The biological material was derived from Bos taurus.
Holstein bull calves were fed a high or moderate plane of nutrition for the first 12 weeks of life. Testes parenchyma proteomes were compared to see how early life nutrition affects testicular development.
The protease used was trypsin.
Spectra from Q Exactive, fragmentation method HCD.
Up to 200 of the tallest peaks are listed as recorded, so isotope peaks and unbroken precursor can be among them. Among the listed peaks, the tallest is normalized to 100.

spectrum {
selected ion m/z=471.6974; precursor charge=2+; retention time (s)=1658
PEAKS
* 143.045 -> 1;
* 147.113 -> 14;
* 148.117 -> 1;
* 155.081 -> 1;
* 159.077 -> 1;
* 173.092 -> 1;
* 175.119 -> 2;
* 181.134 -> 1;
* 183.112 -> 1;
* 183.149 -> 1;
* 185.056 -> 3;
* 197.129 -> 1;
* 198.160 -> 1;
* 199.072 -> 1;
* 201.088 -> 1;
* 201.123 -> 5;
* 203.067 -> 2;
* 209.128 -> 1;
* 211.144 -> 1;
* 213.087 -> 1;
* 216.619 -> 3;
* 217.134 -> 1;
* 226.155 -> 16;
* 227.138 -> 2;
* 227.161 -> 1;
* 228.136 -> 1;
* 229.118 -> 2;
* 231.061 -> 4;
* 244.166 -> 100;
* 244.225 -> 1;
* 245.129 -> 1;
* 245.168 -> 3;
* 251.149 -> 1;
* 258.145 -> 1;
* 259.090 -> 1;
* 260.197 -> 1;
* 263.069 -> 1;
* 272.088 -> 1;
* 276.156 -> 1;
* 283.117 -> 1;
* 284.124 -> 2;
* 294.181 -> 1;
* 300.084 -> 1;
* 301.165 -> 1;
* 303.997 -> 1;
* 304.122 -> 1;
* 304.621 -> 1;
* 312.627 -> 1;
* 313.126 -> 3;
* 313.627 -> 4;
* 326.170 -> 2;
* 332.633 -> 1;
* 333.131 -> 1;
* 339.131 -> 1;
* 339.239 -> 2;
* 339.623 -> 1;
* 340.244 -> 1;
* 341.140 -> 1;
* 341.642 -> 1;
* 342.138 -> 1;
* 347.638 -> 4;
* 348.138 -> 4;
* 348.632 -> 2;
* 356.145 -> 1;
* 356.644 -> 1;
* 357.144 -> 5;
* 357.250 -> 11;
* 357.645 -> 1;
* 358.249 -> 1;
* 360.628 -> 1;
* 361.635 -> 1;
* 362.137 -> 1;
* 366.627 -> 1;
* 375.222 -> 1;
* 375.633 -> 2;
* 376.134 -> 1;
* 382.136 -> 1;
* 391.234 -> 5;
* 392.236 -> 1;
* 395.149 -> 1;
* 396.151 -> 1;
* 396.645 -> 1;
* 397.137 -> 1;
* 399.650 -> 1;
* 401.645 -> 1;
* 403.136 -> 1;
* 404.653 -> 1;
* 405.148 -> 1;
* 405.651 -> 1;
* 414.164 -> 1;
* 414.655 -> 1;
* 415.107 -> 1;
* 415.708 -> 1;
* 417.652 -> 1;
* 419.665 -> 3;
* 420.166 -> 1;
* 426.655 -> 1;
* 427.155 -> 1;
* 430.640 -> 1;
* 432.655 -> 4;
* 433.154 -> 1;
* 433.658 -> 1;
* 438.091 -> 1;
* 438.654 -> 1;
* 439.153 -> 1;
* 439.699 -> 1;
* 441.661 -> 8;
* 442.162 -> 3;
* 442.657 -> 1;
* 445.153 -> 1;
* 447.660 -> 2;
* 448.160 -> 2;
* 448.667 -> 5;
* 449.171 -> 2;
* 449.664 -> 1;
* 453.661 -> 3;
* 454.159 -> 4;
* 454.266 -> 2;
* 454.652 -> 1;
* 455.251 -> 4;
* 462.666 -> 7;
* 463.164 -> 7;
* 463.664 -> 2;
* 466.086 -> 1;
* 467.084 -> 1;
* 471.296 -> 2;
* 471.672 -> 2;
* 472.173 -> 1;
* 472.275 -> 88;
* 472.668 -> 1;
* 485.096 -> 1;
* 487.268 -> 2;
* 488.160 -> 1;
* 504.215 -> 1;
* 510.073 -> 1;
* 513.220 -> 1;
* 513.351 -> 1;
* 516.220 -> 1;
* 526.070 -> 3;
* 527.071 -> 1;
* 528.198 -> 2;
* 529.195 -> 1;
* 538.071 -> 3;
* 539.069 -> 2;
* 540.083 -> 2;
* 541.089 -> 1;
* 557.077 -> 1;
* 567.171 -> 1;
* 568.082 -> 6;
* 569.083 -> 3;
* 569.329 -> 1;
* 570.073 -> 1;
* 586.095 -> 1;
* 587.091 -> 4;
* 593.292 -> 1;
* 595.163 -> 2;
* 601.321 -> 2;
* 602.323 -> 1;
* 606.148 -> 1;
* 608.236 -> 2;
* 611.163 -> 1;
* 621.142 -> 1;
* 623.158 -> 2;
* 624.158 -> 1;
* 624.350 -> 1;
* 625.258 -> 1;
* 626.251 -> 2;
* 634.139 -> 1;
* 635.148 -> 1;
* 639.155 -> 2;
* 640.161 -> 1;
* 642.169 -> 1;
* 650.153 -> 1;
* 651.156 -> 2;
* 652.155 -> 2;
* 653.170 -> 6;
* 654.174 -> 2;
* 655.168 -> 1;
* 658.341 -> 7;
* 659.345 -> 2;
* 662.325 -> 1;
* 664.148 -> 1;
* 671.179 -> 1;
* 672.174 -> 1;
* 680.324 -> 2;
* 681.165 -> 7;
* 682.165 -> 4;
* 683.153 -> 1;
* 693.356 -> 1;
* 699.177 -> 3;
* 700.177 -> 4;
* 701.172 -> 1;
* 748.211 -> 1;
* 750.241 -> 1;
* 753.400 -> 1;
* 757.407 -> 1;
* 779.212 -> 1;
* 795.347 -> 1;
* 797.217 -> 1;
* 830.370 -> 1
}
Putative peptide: M[Oxidation]DSSDPFK (0.75) / M[Oxidation]DSSDFPK (0.15)
Fragment assignments for the first candidate: 147.113 -> y1+, 294.181 -> y2+, 391.234 -> y3+, 593.292 -> y5+, 680.324 -> y6+, 795.347 -> y7+, 263.069 -> b2+, 662.325 -> y6-H2O+, 199.072 -> b2-CH4SO+, 488.160 -> b5-CH4SO+, 439.699 -> parent-CH4SO++, 148.117 -> y1+ iso1, 392.236 -> y3+ iso1